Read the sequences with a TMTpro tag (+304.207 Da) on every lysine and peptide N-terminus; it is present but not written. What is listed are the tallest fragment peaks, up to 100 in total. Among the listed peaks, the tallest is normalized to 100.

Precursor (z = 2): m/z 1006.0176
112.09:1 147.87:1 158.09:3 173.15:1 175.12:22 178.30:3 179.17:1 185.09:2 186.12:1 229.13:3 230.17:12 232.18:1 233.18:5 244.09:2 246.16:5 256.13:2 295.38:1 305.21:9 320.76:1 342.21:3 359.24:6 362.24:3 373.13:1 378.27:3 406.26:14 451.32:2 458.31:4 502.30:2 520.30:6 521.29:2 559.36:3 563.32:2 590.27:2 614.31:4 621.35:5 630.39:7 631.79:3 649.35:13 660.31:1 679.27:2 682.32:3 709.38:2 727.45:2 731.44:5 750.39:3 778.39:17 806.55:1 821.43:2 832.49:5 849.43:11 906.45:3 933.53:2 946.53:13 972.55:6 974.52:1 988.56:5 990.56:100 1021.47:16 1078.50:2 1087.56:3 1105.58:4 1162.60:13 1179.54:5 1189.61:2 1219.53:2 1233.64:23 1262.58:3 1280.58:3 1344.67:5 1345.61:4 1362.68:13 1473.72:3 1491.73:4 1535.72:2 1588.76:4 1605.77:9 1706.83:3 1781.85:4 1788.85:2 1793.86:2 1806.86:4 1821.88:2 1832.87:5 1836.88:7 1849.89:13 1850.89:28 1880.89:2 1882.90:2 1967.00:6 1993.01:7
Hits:
#1 TNEEAGDGTTTATVLAR [99%]
Monoisotopic mass: 2010.0190 Da | Precursor mass error: +0.8 ppm | Share of listed intensity explained: 67% | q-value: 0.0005 | Protein match: 60 kDa heat shock protein, mitochondrial (Hspd1, P63038) | Precursor neutral mass: 2010.021 Da | Termini: one end was not made by the enzyme
Peak assignments: 175.12: y1 +R, 246.16: y2 +A, 359.24: y3 +L, 458.31: y4 +V, 559.36: y5 +T, 630.39: y6 +A, 731.44: y7 +T, 832.49: y8 +T, 933.53: y9 +T, 990.56: y10 +G, 1105.58: y11 +D, 1162.60: y12 +G, 1233.64: y13 +A, 1362.68: y14 +E, 1491.73: y15 +E, 1605.77: y16 +N, 406.26: b1 +T, 520.30: b2 +N, 649.35: b3 +E, 778.39: b4 +E, 849.43: b5 +A, 906.45: b6 +G, 1021.47: b7 +D, 1078.50: b8 +G, 1179.54: b9 +T, 1280.58: b10 +T, 158.09: y1-NH3, 229.13: y2-NH3, 342.21: y3-NH3, 972.55: y10-H2O, 1344.67: y14-H2O, 1473.72: y15-H2O, 502.30: b2-H2O, 1262.58: b10-H2O, 1535.72: b13-H2O, 378.27: a1, 621.35: a3, 750.39: a4, 821.43: a5, 244.09: int. NE, 373.13: int. NEE, 112.09: Imm-R-NH3, 305.21: cleaved tag

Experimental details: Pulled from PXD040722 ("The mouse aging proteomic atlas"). The biological source of the sample is Mus musculus. Conditions of this sample: strain: C57BL/6J; genotype: wild type; mixed in run: ages 6, 15, 24 and 30 months. The proteins underwent trypsin digestion. Run on Orbitrap Fusion Lumos.